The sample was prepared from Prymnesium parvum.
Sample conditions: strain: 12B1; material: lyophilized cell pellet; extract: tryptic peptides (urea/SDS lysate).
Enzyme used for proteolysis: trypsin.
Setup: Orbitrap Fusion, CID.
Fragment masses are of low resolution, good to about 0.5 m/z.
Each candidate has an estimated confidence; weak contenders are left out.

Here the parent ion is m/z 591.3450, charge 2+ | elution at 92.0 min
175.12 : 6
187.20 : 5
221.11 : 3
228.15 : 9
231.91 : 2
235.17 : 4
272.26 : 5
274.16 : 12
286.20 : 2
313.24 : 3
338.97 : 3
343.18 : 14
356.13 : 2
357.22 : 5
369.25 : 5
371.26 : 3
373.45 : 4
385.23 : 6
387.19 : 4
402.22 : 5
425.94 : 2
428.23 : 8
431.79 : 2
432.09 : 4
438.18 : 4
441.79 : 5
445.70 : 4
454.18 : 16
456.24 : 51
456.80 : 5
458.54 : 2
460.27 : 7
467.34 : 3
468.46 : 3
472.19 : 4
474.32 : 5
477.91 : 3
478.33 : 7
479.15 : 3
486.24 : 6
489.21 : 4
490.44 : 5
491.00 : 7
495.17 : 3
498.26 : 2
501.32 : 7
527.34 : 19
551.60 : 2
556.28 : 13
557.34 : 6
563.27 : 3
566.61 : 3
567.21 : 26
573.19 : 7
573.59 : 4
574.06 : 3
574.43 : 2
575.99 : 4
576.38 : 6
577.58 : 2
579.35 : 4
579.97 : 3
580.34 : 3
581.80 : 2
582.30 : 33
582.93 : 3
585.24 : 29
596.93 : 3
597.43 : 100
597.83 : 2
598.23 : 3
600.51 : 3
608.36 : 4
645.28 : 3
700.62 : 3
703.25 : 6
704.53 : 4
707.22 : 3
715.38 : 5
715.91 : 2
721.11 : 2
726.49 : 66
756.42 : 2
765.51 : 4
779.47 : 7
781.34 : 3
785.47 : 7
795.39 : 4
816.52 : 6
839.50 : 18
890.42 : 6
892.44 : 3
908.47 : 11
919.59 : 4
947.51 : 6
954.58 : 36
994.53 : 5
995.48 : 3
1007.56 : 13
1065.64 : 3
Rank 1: GAVDLEPLLVR (99%)
Mods: none; Molecular formula: C53H92N14O16; Monoisotopic mass: 1180.6816 Da; Intensity explained: 58%; Protein match: Uncharacterized protein (AB1Y20_001433, A0AB34KB21); Order not fixed by the main ion series: G1-A2, P7-L8
Marked peaks: y1 = 175.12; b3 = 228.15; y2 = 274.16; b4 = 343.18; y3-H2O = 369.25; y3 = 387.19; a5 = 428.23; b5 = 456.24; y9^2 = 527.34; b6-H2O = 567.21; parent-H2O^2 = 582.30; b6 = 585.24; y5 = 597.43; y6 = 726.49; b8 = 795.39; y7 = 839.50; b9 = 908.47; y8 = 954.58; b10 = 1007.56